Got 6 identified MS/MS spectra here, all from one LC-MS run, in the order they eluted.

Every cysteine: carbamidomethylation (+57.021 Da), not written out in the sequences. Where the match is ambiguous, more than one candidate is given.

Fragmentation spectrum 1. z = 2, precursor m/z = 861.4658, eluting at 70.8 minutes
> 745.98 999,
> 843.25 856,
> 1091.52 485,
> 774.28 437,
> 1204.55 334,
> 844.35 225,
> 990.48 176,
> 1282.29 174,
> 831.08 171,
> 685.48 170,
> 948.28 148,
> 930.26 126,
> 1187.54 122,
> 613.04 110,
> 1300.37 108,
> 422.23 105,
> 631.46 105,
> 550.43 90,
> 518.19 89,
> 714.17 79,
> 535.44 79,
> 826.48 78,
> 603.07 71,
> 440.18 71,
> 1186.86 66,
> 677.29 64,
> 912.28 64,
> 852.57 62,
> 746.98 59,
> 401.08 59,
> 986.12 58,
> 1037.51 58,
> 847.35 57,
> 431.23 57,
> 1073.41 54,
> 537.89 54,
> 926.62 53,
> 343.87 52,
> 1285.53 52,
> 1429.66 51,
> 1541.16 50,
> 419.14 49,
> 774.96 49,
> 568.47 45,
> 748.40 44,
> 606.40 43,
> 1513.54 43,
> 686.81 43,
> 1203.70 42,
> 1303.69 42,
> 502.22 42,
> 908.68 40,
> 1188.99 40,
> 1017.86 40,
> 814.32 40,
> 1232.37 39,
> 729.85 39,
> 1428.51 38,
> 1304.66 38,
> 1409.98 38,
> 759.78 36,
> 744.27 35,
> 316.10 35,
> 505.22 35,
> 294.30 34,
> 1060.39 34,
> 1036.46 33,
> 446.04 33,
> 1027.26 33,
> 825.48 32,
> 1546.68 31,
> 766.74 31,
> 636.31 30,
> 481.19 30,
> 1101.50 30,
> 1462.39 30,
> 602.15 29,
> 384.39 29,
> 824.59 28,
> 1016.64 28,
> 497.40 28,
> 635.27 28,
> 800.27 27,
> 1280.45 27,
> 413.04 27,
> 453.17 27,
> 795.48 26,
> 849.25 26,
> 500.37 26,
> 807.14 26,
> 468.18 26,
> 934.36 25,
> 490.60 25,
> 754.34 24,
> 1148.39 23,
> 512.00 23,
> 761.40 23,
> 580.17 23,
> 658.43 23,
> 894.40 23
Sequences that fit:
  EASMVITESPAALQLR[+6.0201] (prob. 0.99)
Backbone bonds with an ion: 10 of 15
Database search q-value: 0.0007
Fragment ions: 294.30 -> y2; 401.08 -> b4-H2O; 419.14 -> b4; 422.23 -> y3; 518.19 -> b5; 535.44 -> y4; 606.40 -> y5; 613.04 -> b6-H2O; 631.46 -> b6; 677.29 -> y6; 714.17 -> b7-H2O; 774.28 -> y7; 843.25 -> b8-H2O; 844.35 -> b8-H2O 13C; 930.26 -> b9-H2O; 948.28 -> b9; 990.48 -> y9; 1091.52 -> y10; 1187.54 -> b12; 1204.55 -> y11; 1300.37 -> b13; 1303.69 -> y12; 1304.66 -> y12 13C; 1428.51 -> b14

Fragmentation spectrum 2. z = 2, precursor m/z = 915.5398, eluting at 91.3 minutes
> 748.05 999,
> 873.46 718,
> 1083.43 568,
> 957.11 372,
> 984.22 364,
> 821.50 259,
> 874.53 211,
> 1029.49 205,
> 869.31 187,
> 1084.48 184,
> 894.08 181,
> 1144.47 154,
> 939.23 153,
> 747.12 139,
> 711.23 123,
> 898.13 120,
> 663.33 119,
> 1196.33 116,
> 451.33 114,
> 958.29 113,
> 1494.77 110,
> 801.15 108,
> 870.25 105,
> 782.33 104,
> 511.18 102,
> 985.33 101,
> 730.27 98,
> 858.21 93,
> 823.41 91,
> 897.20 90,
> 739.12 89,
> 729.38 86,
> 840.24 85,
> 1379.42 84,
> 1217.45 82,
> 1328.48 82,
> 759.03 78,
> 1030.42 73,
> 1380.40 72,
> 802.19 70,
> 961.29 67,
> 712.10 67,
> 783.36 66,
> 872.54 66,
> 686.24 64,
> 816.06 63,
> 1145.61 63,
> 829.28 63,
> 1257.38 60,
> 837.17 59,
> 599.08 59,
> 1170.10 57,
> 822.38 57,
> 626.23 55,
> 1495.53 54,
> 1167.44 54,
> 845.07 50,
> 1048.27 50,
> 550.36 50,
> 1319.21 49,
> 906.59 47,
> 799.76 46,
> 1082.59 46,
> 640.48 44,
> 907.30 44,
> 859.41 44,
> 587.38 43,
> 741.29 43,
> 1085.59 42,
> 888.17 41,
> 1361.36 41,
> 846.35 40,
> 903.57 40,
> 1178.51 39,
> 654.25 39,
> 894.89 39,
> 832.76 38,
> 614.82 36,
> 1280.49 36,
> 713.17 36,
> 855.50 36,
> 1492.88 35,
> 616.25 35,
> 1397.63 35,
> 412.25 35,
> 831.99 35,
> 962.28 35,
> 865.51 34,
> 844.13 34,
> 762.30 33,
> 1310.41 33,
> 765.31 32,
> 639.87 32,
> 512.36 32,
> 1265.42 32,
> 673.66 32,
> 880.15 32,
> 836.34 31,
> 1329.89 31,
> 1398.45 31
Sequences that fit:
  VVSSEALDGVPILVLANK[+6.0201] (prob. 0.99)
Backbone bonds with an ion: 10 of 17
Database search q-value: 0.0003
Fragment ions: 451.33 -> y4; 550.36 -> y5; 663.33 -> y6; 686.24 -> b7; 729.38 -> y14++; 801.15 -> b8; 802.19 -> b8 13C; 840.24 -> b9-H2O; 855.50 -> y8-H2O; 858.21 -> b9; 859.41 -> b9 13C; 873.46 -> y8; 874.53 -> y8 13C; 939.23 -> b10-H2O; 957.11 -> b10; 958.29 -> b10 13C; 1029.49 -> y10; 1030.42 -> y10 13C; 1144.47 -> y11; 1145.61 -> y11 13C; 1167.44 -> b12; 1280.49 -> b13; 1328.48 -> y13; 1379.42 -> b14; 1380.40 -> b14 13C; 1492.88 -> b15

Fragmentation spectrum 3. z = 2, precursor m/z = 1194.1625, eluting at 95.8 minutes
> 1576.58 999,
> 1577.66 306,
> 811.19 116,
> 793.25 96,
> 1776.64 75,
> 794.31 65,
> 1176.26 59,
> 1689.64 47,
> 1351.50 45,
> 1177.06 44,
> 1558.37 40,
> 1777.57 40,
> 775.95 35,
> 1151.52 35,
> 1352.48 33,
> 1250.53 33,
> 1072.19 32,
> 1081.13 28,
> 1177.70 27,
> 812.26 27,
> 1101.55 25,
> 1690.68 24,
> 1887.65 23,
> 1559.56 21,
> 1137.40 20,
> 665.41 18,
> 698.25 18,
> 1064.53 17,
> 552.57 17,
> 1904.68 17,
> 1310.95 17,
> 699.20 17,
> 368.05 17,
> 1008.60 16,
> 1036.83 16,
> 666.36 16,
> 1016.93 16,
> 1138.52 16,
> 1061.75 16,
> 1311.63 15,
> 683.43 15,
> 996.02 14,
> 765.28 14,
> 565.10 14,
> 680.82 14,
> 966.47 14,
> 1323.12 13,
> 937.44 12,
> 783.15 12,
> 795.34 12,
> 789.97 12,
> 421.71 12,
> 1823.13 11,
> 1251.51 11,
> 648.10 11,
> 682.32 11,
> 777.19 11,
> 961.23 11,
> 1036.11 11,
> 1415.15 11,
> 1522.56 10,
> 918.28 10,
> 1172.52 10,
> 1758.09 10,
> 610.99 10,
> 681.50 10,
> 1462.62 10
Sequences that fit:
  LLQQQSLPQTGEQELESLVLK[+6.0201] (prob. 0.99)
Backbone bonds with an ion: 6 of 20
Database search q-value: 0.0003
Fragment ions: 793.25 -> b7-H2O; 811.19 -> b7; 812.26 -> b7 13C; 1081.13 -> y19++; 1137.40 -> b10; 1138.52 -> b10 13C; 1250.53 -> y11; 1251.51 -> y11 13C; 1351.50 -> y12; 1352.48 -> y12 13C; 1576.58 -> y14; 1577.66 -> y14 13C; 1689.64 -> y15; 1690.68 -> y15 13C; 1776.64 -> y16; 1777.57 -> y16 13C; 1887.65 -> y17-NH3

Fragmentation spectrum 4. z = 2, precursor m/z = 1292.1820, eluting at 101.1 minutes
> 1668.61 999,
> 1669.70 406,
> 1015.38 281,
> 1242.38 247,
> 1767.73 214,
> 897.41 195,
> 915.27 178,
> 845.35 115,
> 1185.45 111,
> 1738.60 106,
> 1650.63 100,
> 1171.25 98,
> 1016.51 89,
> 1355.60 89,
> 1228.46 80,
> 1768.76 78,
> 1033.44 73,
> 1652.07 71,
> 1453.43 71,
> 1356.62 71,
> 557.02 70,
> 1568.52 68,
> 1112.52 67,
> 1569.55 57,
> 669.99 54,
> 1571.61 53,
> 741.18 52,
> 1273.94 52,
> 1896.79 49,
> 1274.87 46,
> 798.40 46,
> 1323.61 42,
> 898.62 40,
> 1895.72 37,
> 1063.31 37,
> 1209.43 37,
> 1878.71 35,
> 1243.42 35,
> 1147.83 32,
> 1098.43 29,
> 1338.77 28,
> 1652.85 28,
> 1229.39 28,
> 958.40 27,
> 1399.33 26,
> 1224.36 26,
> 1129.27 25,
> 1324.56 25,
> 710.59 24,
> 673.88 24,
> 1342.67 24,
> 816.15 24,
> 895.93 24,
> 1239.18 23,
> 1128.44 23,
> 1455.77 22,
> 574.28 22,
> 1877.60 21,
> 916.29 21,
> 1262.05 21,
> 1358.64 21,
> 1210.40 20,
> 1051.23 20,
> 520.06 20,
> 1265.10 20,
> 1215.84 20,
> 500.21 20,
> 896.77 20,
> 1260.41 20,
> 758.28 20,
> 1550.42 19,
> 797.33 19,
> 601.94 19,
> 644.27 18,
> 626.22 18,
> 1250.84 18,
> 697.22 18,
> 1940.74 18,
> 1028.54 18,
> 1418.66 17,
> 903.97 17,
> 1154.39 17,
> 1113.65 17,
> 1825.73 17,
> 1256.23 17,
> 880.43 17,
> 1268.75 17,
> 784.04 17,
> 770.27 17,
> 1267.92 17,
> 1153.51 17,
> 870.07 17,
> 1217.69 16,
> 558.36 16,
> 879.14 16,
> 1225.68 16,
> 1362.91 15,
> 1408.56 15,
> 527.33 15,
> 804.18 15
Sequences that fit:
  ELGAFGLQVPSELGGLGLSNTQYAR[+6.0201] (prob. 0.99)
Backbone bonds with an ion: 13 of 24
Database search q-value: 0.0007
Fragment ions: 557.02 -> b6-H2O; 741.18 -> y6-NH3; 816.15 -> b8; 845.35 -> y7; 897.41 -> b9-H2O; 915.27 -> b9; 916.29 -> b9 13C; 958.40 -> y8; 1015.38 -> y9; 1016.51 -> y9 13C; 1033.44 -> y20++; 1128.44 -> y10; 1171.25 -> y23++; 1185.45 -> y11; 1224.36 -> y12-H2O; 1228.46 -> b12; 1229.39 -> b12 13C; 1242.38 -> y12; 1243.42 -> y12 13C; 1323.61 -> b13-H2O; 1355.60 -> y13; 1356.62 -> y13 13C; 1568.52 -> b16; 1569.55 -> b16 13C; 1571.61 -> y15; 1650.63 -> y16-H2O; 1668.61 -> y16; 1669.70 -> y16 13C; 1738.60 -> b18; 1767.73 -> y17; 1768.76 -> y17 13C; 1878.71 -> y18-NH3; 1895.72 -> y18; 1896.79 -> y18 13C

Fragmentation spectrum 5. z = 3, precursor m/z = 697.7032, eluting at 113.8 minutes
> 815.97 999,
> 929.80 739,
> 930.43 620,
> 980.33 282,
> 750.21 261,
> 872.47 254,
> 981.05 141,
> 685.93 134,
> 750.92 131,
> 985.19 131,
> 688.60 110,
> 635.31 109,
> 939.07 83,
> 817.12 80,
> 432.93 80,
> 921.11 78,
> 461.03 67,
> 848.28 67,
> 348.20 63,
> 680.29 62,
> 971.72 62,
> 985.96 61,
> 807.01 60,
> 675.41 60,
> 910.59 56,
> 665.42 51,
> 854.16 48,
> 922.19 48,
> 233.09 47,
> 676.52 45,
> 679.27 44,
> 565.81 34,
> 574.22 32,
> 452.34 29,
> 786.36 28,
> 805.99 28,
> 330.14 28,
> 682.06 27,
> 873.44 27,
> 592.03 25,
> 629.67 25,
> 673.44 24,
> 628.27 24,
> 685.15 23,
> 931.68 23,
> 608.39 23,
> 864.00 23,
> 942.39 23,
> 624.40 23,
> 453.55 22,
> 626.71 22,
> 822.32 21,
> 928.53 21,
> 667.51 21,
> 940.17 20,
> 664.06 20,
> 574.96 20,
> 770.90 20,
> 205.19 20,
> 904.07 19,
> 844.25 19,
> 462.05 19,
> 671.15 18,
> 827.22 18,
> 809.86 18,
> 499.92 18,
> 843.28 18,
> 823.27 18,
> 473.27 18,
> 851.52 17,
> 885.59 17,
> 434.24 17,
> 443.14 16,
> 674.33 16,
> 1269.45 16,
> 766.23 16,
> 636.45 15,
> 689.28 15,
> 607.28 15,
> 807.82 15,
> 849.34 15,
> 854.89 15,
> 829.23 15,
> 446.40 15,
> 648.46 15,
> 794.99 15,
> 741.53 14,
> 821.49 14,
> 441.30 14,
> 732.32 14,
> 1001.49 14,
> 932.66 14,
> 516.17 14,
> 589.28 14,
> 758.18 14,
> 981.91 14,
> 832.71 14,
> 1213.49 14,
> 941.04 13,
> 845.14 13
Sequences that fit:
  MTDIMTEGITIVEDINK[+6.0201]R[+6.0201] (prob. 0.99)
Backbone bonds with an ion: 7 of 17
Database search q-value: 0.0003
Fragment ions: 233.09 -> b2; 330.14 -> b3-H2O; 348.20 -> b3; 574.22 -> b5-H2O; 635.31 -> y11++; 750.21 -> y13++; 786.36 -> y6; 815.97 -> y14++; 822.32 -> b7; 872.47 -> y15++; 929.80 -> y16++; 980.33 -> y17++

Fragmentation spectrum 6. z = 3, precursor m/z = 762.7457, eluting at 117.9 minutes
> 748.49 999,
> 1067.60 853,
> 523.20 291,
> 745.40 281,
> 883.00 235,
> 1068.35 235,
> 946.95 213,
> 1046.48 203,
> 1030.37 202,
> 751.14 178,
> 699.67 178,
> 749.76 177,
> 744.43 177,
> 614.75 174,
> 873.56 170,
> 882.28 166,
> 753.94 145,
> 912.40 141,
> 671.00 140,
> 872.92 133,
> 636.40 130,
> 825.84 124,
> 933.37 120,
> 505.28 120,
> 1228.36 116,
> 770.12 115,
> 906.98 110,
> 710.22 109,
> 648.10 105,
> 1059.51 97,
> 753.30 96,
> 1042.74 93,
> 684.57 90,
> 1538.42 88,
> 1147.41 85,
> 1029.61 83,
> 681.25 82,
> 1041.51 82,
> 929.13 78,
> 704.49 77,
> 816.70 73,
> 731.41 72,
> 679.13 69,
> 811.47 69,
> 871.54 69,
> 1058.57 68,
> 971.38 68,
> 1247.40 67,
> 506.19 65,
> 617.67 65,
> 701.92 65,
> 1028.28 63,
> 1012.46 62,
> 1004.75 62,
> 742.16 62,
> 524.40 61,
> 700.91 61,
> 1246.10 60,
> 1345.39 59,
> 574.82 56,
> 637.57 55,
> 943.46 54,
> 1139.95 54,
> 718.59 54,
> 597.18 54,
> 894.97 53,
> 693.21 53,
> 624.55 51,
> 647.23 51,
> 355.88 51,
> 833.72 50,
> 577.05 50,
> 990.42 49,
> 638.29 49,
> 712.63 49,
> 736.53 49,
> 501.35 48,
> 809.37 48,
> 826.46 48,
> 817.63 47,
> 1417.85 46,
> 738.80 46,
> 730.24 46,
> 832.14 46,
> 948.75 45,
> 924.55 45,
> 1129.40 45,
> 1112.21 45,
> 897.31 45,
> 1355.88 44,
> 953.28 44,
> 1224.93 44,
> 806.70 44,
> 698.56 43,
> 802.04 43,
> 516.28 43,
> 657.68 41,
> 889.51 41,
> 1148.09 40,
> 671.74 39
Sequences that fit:
  TTGSTENEILTVQYLLEQIK[+6.0201] (prob. 0.90)
Backbone bonds with an ion: 9 of 19
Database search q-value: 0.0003
Fragment ions: 505.28 -> y4-H2O; 523.20 -> y4; 614.75 -> b12-H2O++; 636.40 -> y5; 637.57 -> y5 13C; 731.41 -> y6-H2O; 825.84 -> b15++; 873.56 -> b16-H2O++; 882.28 -> b16++; 912.40 -> y7; 933.37 -> b9; 946.95 -> b17++; 1042.74 -> y18++; 1046.48 -> b10; 1067.60 -> b19++; 1147.41 -> b11

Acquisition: The sample was prepared from Mus musculus. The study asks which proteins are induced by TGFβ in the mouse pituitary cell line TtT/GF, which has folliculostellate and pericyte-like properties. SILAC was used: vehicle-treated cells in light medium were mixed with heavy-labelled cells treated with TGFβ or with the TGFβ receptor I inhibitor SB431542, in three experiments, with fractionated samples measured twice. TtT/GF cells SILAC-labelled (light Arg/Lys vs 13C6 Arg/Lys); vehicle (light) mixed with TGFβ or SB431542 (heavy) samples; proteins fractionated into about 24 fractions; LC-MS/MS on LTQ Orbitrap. Recorded for this sample: strain: TtT/GF; material: cultured cells; silac mix: vehicle (light) and SB431542 TGFβ receptor I inhibitor (heavy); fraction: fraction 3. The sample was digested using trypsin. Instrument of acquisition: LTQ Orbitrap. MS2 resolution: low (0.5 m/z tolerance).